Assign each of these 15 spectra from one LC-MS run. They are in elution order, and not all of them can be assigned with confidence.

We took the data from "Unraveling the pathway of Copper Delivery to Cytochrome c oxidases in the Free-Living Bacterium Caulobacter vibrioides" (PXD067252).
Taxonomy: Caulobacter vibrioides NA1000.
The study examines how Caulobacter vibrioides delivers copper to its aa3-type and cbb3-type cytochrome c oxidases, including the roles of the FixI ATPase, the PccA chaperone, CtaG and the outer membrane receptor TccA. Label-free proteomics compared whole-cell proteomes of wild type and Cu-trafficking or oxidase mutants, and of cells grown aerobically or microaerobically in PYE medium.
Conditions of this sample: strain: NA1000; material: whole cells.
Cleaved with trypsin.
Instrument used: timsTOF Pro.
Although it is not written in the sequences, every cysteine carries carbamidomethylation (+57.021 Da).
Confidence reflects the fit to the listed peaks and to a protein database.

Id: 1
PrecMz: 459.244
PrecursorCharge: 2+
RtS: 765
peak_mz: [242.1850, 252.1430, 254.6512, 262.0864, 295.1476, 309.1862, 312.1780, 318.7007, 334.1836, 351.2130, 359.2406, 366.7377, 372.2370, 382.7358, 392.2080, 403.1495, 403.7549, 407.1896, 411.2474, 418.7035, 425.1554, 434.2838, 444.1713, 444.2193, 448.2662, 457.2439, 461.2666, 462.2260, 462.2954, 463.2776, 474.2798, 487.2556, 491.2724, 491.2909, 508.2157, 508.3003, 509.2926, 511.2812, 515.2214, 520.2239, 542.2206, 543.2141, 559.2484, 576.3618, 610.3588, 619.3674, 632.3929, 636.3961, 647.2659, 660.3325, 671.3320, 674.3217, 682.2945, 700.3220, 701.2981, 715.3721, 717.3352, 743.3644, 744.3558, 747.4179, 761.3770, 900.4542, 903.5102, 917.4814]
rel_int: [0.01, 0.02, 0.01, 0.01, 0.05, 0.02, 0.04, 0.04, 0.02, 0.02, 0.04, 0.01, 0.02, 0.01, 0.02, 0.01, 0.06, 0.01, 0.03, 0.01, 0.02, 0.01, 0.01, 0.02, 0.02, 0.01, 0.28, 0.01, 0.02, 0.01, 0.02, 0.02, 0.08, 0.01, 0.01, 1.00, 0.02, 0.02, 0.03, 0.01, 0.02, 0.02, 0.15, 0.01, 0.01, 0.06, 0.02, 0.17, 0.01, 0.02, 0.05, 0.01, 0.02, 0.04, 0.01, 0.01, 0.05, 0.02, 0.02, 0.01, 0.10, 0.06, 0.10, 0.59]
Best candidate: RTADDLAR
Confidence in the match: 0.90
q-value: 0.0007
Peak assignments:
| m/z | ion |
|---|---|
| 295.1476 | y5 2+ |
| 359.2406 | y3 |
| 444.2193 | b4 |
| 457.2439 | y4-NH3 |
| 542.2206 | b5-NH3 |
| 559.2484 | b5 |
| 660.3325 | y6 |
| 715.3721 | a7 |
| 743.3644 | b7 |
| 744.3558 | y7-NH3 |
| 761.3770 | y7 |
| 917.4814 | prec |

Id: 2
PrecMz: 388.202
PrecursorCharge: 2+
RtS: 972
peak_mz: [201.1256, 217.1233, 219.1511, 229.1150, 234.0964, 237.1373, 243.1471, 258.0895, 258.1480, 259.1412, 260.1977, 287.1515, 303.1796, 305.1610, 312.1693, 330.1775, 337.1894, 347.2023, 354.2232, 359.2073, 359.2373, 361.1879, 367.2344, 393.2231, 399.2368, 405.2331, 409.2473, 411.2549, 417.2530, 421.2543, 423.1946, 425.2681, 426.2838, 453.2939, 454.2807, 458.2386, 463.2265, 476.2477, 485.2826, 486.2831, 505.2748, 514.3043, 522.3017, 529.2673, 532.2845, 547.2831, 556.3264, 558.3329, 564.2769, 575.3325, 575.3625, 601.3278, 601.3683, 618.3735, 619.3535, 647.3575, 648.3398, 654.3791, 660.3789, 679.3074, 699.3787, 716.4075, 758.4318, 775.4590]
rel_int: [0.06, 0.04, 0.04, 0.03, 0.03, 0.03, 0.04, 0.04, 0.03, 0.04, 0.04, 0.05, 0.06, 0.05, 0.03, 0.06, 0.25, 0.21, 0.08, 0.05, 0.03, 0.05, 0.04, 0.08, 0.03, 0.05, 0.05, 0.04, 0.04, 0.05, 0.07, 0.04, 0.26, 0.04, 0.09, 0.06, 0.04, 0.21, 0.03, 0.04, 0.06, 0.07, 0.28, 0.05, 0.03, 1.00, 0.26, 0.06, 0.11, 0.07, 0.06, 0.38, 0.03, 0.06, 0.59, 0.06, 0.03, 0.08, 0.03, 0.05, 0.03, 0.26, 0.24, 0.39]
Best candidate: DLAEATR
Confidence in the match: 0.95
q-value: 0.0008
Peak assignments:
| m/z | ion |
|---|---|
| 201.1256 | a2 |
| 229.1150 | b2 |
| 259.1412 | y2-NH3 |
| 330.1775 | y3-NH3 |
| 347.2023 | y3 |
| 458.2386 | y4-H2O |
| 476.2477 | y4 |
| 529.2673 | y5-H2O |
| 547.2831 | y5 |
| 660.3789 | y6 |

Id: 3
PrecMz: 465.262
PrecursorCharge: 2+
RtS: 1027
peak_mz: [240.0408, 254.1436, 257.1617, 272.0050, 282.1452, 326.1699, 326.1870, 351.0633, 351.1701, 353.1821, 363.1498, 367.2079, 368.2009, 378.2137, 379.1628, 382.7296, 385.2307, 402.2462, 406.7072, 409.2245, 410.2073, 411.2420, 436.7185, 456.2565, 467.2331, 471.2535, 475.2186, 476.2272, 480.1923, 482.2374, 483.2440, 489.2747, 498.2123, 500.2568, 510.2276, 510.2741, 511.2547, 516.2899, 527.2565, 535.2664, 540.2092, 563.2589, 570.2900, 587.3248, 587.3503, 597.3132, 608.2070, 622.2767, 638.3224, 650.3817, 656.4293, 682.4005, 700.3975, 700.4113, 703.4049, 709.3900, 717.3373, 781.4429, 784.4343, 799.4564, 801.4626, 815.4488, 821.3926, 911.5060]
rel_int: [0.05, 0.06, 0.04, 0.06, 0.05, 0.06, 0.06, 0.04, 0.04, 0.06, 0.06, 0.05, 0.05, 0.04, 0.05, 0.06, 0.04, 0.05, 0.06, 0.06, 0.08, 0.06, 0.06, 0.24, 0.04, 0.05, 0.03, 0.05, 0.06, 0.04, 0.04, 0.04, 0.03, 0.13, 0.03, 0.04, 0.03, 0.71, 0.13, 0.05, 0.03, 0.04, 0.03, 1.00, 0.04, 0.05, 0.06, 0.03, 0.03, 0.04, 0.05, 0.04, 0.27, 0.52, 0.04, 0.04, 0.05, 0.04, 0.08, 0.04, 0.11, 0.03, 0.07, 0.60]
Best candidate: QTLANQVR
Confidence in the match: 0.99
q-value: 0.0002
Peak assignments:
| m/z | ion |
|---|---|
| 257.1617 | y2-NH3 |
| 326.1699 | b3-NH3 |
| 402.2462 | y3 |
| 456.2565 | prec-H2O 2+ |
| 511.2547 | b5-NH3 |
| 516.2899 | y4 |
| 587.3248 | y5 |
| 638.3224 | b6-H2O |
| 700.4113 | y6 |
| 784.4343 | y7-NH3 |
| 801.4626 | y7 |

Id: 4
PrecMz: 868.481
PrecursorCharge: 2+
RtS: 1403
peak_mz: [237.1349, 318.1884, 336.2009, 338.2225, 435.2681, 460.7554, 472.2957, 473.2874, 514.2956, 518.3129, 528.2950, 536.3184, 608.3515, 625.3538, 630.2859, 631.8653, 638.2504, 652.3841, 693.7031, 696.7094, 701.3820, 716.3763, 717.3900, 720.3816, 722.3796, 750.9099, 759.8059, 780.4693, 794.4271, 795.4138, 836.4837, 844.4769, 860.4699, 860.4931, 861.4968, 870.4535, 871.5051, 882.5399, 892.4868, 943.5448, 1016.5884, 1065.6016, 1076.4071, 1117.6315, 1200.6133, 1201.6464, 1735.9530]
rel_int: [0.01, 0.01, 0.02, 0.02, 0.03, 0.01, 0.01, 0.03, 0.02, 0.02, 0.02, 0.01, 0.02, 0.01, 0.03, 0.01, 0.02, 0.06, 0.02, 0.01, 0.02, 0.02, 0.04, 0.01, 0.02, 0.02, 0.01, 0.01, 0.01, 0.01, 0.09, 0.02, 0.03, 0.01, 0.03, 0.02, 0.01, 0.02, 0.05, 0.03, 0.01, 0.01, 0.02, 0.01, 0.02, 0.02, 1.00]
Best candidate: VHVVTADAVKPM(+15.99)PVTR
Confidence in the match: 0.90
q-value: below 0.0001
Peak assignments:
| m/z | ion |
|---|---|
| 237.1349 | b2 |
| 318.1884 | b3-H2O |
| 336.2009 | b3 |
| 435.2681 | b4 |
| 472.2957 | y4 |
| 518.3129 | b5-H2O |
| 536.3184 | b5 |
| 716.3763 | y6 |
| 722.3796 | b7 |
| 780.4693 | y7-CH4SO |
| 836.4837 | prec-CH4SO 2+ |
| 844.4769 | y7 |
| 892.4868 | b9 |
| 943.5448 | y8 |
| 1065.6016 | y10-CH4SO |
| 1117.6315 | b11 |
| 1735.9530 | prec |

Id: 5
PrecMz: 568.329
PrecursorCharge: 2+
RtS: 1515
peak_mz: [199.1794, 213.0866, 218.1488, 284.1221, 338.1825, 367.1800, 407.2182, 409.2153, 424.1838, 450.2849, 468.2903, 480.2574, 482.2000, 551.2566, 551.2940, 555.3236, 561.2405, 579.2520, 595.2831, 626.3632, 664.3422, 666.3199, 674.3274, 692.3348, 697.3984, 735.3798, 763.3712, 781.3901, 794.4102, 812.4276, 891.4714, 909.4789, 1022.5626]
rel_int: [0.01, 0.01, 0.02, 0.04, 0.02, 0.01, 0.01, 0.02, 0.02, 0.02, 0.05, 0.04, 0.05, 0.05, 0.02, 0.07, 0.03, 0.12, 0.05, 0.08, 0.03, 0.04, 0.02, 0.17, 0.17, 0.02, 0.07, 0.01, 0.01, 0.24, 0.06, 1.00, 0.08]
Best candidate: ILPDAASHLAK
Confidence in the match: 0.99
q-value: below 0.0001
Peak assignments:
| m/z | ion |
|---|---|
| 199.1794 | a2 |
| 213.0866 | internal-PD |
| 218.1488 | y2 |
| 284.1221 | internal-PDA |
| 338.1825 | internal-SHL |
| 450.2849 | y4-H2O |
| 468.2903 | y4 |
| 555.3236 | y5 |
| 579.2520 | internal-PDAASH |
| 626.3632 | y6 |
| 697.3984 | y7 |
| 794.4102 | y8-H2O |
| 812.4276 | y8 |
| 891.4714 | y9-H2O |
| 909.4789 | y9 |
| 1022.5626 | y10 |

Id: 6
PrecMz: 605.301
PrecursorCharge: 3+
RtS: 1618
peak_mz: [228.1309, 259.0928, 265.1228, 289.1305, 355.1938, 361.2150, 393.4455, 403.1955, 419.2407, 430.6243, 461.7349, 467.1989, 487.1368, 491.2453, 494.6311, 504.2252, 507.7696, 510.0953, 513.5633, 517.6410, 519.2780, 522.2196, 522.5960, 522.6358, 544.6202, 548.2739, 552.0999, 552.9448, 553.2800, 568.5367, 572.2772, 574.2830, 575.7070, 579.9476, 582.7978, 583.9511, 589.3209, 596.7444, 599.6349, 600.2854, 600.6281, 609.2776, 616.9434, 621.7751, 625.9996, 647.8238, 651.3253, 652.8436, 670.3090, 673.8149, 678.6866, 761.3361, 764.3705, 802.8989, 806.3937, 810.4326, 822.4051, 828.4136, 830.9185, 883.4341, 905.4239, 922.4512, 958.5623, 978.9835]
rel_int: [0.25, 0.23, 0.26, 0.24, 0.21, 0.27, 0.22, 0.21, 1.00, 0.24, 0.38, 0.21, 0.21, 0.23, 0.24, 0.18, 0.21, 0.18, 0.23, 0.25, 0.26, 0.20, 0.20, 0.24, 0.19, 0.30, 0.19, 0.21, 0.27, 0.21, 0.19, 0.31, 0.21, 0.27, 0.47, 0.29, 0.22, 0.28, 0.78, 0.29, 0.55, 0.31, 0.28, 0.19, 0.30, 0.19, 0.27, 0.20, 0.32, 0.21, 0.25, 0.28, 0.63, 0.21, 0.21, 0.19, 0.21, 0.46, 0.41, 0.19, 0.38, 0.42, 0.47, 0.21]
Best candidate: GTKAYEEITNCKPFR
Confidence in the match: 0.90
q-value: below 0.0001
Peak assignments:
| m/z | ion |
|---|---|
| 419.2407 | y3 |
| 461.7349 | y7 2+ |
| 504.2252 | internal-TNCK |
| 574.2830 | y9-NH3 2+ |
| 582.7978 | y9 2+ |
| 599.6349 | prec-NH3 3+ |
| 761.3361 | b7-H2O |
| 764.3705 | y12 2+ |
| 828.4136 | y13 2+ |
| 905.4239 | y7-NH3 |
| 922.4512 | y7 |

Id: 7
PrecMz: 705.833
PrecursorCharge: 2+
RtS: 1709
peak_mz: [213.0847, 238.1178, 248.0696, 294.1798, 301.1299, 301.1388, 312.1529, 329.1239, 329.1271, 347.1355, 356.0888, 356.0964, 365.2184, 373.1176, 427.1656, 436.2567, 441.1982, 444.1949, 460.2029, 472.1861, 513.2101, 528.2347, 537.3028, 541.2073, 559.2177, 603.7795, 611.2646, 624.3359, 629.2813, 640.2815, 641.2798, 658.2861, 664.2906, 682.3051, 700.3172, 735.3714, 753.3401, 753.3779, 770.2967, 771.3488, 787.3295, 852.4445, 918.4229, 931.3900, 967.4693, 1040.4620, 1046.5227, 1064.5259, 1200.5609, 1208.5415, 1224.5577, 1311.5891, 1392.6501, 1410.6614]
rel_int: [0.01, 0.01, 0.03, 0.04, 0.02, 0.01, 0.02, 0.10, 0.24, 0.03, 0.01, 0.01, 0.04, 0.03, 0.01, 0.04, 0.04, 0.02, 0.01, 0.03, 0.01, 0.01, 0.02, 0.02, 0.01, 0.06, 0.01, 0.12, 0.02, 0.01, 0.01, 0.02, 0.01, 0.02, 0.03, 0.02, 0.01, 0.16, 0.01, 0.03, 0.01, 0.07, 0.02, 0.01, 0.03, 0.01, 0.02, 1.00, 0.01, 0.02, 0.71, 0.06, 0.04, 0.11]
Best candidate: VSCPDVESTAAFK
Confidence in the match: 0.99
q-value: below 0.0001
Peak assignments:
| m/z | ion |
|---|---|
| 213.0847 | internal-PD |
| 248.0696 | internal-SC |
| 294.1798 | y2 |
| 312.1529 | internal-PDV |
| 329.1271 | b3-H2O |
| 347.1355 | b3 |
| 365.2184 | y3 |
| 373.1176 | internal-CPD |
| 436.2567 | y4 |
| 441.1982 | internal-PDVE |
| 444.1949 | b4 |
| 472.1861 | internal-CPDV |
| 537.3028 | y5 |
| 541.2073 | b5-H2O |
| 559.2177 | b5 |
| 603.7795 | y11-H2O 2+ |
| 624.3359 | y6 |
| 629.2813 | internal-PDVEST |
| 640.2815 | b6-H2O |
| 658.2861 | b6 |
| 735.3714 | y7-H2O |
| 753.3779 | y7 |
| 787.3295 | b7 |
| 852.4445 | y8 |
| 967.4693 | y9 |
| 1046.5227 | y10-H2O |
| 1064.5259 | y10 |
| 1224.5577 | y11 |
| 1311.5891 | y12 |
| 1410.6614 | prec |

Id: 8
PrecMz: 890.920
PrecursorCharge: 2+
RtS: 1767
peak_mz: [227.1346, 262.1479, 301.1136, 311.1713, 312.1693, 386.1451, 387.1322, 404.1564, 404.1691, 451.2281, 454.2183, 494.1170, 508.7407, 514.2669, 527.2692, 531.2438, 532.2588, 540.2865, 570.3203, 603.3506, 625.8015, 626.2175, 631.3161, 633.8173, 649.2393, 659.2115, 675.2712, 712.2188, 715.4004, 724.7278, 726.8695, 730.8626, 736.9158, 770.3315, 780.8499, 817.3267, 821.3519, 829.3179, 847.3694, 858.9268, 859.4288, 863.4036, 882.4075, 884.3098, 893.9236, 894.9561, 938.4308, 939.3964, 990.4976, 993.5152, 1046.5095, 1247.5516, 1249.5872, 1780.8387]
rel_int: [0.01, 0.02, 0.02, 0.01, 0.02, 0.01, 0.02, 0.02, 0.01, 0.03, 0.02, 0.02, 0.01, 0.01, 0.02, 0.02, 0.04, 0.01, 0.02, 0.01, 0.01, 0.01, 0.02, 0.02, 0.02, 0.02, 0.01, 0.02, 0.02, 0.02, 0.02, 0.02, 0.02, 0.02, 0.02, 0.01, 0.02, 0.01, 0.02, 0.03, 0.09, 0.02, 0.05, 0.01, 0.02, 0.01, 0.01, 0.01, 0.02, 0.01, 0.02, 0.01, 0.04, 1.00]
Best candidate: M(+15.99)GAQKPLTFGPDEMSR
Confidence in the match: 0.90
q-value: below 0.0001
Peak assignments:
| m/z | ion |
|---|---|
| 262.1479 | y2 |
| 386.1451 | b4-H2O |
| 387.1322 | b4-NH3 |
| 404.1564 | b4 |
| 532.2588 | b5 |
| 882.4075 | prec-NH3 2+ |
| 990.4976 | b9 |
| 1249.5872 | y11 |

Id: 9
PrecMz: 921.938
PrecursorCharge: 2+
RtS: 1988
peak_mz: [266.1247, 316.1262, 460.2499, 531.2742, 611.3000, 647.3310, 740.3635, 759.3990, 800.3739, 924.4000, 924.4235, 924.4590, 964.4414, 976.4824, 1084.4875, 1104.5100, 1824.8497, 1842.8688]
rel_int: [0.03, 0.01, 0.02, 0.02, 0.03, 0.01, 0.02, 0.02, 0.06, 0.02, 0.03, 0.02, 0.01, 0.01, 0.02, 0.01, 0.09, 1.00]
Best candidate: HQTMIQETDLADIDGR
Confidence in the match: 0.90
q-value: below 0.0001
Peak assignments:
| m/z | ion |
|---|---|
| 266.1247 | b2 |
| 460.2499 | y4 |
| 611.3000 | b5 |
| 759.3990 | y7 |
| 1084.4875 | b9 |
| 1104.5100 | y10 |
| 1842.8688 | prec |

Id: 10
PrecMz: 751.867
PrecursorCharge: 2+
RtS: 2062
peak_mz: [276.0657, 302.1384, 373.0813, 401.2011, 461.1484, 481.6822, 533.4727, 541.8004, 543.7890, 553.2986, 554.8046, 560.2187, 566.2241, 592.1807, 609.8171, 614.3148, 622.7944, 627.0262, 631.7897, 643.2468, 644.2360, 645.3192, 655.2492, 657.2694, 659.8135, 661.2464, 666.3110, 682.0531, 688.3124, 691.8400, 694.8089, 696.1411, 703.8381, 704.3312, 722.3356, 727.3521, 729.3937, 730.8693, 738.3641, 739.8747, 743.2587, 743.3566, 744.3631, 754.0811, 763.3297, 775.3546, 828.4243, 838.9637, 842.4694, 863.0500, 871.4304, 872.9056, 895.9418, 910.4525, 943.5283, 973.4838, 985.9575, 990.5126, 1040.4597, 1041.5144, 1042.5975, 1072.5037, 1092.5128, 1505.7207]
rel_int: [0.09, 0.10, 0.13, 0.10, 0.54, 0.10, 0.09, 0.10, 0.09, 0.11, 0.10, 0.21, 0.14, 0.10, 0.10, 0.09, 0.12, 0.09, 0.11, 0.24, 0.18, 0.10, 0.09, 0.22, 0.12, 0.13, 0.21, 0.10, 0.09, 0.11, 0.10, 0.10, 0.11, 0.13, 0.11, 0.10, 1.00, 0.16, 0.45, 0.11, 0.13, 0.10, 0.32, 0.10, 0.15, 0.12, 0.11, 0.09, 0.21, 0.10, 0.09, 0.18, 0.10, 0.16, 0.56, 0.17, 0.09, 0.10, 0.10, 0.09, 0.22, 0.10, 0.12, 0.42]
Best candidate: DCNAVTLPDTLQR
Confidence in the match: 0.90
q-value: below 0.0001
Peak assignments:
| m/z | ion |
|---|---|
| 276.0657 | b2 |
| 373.0813 | b3-NH3 |
| 461.1484 | b4 |
| 560.2187 | b5 |
| 644.2360 | b6-NH3 |
| 729.3937 | y6 |
| 743.3566 | prec-NH3 2+ |
| 943.5283 | y8 |
| 1042.5975 | y9 |

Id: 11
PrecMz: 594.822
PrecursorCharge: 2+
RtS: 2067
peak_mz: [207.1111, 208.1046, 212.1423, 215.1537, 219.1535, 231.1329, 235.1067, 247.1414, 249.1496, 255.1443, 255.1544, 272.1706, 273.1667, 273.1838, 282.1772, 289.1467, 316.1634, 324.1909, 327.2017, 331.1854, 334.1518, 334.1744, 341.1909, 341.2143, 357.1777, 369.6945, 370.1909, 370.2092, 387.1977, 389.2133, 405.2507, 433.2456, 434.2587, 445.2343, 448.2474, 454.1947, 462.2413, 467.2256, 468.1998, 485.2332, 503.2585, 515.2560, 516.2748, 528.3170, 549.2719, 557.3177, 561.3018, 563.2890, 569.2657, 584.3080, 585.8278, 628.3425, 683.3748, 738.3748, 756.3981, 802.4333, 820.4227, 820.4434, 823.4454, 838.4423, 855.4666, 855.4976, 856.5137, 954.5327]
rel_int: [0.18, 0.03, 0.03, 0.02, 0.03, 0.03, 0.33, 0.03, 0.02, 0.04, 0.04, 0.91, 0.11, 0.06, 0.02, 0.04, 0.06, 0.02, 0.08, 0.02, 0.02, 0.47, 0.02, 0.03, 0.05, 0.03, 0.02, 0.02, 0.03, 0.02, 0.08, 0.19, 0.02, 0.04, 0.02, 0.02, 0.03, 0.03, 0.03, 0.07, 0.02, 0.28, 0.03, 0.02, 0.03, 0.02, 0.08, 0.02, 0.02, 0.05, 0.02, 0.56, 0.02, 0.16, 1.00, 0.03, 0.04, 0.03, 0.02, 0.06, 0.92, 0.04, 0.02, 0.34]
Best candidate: SFVVQIQDPR
Confidence in the match: 0.99
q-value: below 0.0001
Peak assignments:
| m/z | ion |
|---|---|
| 207.1111 | a2 |
| 235.1067 | b2 |
| 247.1414 | internal-FV |
| 255.1443 | y2-NH3 |
| 272.1706 | y2 |
| 316.1634 | b3-H2O |
| 327.2017 | internal-VVQ |
| 334.1744 | b3 |
| 357.1777 | internal-IQD |
| 369.6945 | y6-H2O 2+ |
| 370.1909 | y6-NH3 2+ |
| 370.2092 | internal-QIQ |
| 387.1977 | y3 |
| 405.2507 | a4 |
| 433.2456 | b4 |
| 485.2332 | internal-QIQD |
| 515.2560 | y4 |
| 561.3018 | b5 |
| 628.3425 | y5 |
| 756.3981 | y6 |
| 838.4423 | y7-NH3 |
| 855.4666 | y7 |
| 954.5327 | y8 |

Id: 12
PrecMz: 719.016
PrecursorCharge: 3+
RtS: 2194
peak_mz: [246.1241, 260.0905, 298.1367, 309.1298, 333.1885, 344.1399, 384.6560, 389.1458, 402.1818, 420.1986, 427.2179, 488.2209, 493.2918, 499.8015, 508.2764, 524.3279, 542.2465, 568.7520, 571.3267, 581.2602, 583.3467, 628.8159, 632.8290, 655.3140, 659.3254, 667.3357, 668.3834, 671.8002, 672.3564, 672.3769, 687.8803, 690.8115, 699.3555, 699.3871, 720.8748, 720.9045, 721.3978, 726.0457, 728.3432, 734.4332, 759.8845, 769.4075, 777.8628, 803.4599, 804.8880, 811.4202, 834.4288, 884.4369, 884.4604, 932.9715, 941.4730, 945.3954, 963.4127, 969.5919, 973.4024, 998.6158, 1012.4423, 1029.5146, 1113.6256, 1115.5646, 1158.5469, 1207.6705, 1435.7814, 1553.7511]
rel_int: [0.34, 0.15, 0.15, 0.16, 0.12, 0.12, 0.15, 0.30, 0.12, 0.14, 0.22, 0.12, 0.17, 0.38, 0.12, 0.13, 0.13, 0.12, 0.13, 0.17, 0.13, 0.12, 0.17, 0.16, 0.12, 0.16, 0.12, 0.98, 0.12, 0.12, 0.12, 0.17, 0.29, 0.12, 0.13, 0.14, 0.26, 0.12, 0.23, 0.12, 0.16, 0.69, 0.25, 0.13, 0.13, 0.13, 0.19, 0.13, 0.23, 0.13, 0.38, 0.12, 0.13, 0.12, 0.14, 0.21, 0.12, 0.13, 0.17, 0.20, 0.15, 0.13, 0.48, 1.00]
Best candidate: SWDVIVIGGGHAGCEAAAASAR
Confidence in the match: 0.90
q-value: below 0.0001
Peak assignments:
| m/z | ion |
|---|---|
| 246.1241 | a2 |
| 309.1298 | internal-GGGH |
| 333.1885 | y3 |
| 389.1458 | b3 |
| 488.2209 | b4 |
| 671.8002 | y15 2+ |
| 728.3432 | y16 2+ |
| 777.8628 | y17 2+ |
| 834.4288 | y18 2+ |
| 941.4730 | y20 2+ |
| 963.4127 | y10 |

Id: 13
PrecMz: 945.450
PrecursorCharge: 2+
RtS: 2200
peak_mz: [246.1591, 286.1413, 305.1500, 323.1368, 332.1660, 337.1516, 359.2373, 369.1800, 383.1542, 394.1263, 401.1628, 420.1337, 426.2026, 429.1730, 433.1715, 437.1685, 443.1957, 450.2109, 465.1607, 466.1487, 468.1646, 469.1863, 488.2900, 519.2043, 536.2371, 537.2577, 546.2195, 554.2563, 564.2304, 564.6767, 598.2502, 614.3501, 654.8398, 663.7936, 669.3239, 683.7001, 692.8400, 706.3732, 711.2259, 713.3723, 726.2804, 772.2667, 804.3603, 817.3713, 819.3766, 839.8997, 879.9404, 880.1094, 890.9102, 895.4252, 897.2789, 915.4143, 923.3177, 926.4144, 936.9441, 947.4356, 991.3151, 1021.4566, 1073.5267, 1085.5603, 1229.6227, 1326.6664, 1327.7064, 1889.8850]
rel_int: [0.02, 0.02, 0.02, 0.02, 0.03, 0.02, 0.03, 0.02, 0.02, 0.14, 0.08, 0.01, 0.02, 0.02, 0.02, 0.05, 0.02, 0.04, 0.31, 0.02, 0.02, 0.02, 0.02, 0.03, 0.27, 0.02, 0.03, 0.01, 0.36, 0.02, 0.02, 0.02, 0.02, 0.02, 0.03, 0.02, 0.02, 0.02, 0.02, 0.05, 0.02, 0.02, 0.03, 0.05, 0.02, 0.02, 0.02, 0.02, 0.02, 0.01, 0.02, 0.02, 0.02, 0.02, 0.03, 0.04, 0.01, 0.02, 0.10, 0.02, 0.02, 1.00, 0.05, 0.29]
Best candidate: YDDAVPGVDGGDEIGAIAR
Confidence in the match: 0.90
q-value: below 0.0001
Peak assignments:
| m/z | ion |
|---|---|
| 246.1591 | y2 |
| 286.1413 | internal-DAV |
| 359.2373 | y3 |
| 369.1800 | internal-PGVD |
| 394.1263 | b3 |
| 437.1685 | a4 |
| 465.1607 | b4 |
| 536.2371 | a5 |
| 537.2577 | y11 2+ |
| 546.2195 | b5-H2O |
| 564.2304 | b5 |
| 654.8398 | y14-H2O 2+ |
| 713.3723 | y15 2+ |
| 817.3713 | b8 |
| 936.9441 | prec-NH3 2+ |
| 1073.5267 | y11 |
| 1229.6227 | y13 |
| 1326.6664 | y14 |
| 1889.8850 | prec |

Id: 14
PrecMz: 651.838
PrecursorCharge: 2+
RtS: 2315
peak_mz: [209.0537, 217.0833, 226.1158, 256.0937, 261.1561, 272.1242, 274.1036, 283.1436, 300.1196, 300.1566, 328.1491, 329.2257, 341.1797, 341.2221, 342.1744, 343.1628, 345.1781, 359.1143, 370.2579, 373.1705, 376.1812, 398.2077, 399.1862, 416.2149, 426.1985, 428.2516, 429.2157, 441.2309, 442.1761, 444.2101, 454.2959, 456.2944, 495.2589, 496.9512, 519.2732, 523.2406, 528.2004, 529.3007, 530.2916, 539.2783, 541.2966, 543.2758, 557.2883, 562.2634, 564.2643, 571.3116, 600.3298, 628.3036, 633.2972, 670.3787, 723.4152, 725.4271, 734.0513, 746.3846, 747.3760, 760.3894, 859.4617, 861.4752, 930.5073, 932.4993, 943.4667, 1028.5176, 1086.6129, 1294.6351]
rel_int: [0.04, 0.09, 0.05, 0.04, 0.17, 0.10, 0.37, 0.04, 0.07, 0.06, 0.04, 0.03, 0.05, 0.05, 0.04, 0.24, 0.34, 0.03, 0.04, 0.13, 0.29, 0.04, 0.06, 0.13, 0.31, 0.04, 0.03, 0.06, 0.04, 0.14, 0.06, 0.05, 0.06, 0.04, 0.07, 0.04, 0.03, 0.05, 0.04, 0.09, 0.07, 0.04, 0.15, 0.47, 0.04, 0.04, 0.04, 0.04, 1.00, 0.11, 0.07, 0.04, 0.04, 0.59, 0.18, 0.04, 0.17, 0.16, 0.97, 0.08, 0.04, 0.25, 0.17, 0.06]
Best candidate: TDGVALIAWDGGK
Confidence in the match: 0.99
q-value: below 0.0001
Peak assignments:
| m/z | ion |
|---|---|
| 217.0833 | b2 |
| 256.0937 | b3-H2O |
| 261.1561 | y3 |
| 272.1242 | internal-DGV |
| 274.1036 | b3 |
| 343.1628 | internal-DGVA |
| 345.1781 | a4 |
| 373.1705 | b4 |
| 376.1812 | y4 |
| 416.2149 | a5 |
| 426.1985 | b5-H2O |
| 444.2101 | b5 |
| 529.3007 | a6 |
| 539.2783 | b6-H2O |
| 557.2883 | b6 |
| 562.2634 | y5 |
| 633.2972 | y6 |
| 670.3787 | b7 |
| 723.4152 | b8-H2O |
| 746.3846 | y7 |
| 859.4617 | y8 |
| 930.5073 | y9 |
| 1086.6129 | y11 |

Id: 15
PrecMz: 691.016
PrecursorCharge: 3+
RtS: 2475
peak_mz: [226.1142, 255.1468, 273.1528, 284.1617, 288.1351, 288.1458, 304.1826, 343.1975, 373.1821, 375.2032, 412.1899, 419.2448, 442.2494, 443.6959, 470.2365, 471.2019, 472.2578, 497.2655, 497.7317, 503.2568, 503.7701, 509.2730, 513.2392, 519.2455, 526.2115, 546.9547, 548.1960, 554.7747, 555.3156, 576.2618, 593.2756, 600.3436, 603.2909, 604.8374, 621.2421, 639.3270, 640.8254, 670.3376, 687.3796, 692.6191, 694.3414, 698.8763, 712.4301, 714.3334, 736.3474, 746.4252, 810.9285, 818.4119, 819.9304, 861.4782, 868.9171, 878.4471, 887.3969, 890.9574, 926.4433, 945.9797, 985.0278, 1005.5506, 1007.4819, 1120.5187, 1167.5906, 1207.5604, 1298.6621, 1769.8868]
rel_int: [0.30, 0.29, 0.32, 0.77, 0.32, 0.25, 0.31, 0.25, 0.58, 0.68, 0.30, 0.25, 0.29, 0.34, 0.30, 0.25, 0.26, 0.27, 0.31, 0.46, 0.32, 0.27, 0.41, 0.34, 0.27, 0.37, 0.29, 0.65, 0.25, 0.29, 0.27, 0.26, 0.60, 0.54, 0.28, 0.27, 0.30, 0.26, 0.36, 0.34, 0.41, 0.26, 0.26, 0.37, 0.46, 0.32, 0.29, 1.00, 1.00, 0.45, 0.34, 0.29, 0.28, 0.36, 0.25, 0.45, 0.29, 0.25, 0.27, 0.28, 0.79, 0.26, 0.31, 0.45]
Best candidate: QLAIETPQADWMIAEQAR
Confidence in the match: 0.60
Could also be: anything else - 0.40
Peak assignments:
| m/z | ion |
|---|---|
| 503.2568 | y4 |
| 555.3156 | b5 |
| 639.3270 | b6-NH3 |
| 687.3796 | y6 |
| 818.4119 | y7 |